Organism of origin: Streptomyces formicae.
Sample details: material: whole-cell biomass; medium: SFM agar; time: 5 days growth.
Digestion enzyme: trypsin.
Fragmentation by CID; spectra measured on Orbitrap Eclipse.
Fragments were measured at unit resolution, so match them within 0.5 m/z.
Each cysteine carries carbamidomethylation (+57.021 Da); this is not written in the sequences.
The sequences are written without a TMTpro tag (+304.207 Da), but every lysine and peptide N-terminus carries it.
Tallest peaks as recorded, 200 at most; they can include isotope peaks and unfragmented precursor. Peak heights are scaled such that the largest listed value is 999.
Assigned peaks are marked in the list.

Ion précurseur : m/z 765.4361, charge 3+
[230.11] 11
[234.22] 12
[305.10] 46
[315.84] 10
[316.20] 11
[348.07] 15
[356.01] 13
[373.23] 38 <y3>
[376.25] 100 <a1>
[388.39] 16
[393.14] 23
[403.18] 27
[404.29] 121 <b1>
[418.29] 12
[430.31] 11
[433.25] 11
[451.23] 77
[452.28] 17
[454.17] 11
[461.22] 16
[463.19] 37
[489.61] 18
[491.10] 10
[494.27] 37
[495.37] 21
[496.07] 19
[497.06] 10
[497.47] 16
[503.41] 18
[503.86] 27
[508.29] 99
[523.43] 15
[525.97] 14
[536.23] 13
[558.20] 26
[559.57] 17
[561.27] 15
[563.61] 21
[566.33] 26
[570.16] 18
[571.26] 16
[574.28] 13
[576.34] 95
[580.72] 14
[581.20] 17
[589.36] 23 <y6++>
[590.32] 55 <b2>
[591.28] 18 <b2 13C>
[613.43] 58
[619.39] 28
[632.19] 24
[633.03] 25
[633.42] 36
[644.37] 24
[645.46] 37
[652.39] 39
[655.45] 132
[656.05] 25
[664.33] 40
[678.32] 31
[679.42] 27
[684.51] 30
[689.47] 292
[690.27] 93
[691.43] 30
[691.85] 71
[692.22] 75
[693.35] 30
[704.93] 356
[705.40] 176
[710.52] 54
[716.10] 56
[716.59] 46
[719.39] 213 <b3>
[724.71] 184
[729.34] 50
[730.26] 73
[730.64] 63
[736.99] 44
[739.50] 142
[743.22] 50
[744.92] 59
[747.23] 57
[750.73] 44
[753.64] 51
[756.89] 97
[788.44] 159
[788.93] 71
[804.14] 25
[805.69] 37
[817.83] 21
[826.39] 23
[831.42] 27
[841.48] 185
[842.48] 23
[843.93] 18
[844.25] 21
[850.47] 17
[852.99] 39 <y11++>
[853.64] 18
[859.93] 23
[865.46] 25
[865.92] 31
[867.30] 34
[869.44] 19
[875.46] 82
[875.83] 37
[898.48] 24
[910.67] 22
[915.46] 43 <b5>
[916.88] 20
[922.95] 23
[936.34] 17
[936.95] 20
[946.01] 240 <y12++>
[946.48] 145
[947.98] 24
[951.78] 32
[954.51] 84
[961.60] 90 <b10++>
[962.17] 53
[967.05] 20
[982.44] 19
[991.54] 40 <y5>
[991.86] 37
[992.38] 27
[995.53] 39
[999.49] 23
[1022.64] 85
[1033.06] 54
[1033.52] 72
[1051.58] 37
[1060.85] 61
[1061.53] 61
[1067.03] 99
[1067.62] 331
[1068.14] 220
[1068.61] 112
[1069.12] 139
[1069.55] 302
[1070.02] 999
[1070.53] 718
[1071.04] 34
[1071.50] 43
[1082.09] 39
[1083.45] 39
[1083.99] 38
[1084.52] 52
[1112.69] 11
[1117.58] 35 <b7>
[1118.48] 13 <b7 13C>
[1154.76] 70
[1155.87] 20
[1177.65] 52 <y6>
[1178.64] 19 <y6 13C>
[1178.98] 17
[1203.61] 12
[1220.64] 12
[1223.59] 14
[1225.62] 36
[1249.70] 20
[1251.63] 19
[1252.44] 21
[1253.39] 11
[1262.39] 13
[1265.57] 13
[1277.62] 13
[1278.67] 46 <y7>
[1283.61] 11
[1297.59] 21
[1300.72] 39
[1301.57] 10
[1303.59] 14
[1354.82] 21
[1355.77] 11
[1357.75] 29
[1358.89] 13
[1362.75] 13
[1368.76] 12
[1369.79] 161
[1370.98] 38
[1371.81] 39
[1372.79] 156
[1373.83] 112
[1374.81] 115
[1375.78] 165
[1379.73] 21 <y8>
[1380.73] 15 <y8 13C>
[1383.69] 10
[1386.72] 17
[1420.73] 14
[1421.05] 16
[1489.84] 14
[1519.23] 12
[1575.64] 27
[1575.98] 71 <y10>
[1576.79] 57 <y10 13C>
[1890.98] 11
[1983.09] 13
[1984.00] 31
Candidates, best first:
#1 VWEPVTTWWKPTR (0.90)
Formula: C98[13C]14H166N22[15N]4O25
Monoisotopic mass: 2293.2869 Da
Intensity explained: 12%
Backbone bonds with an ion: 8 of 12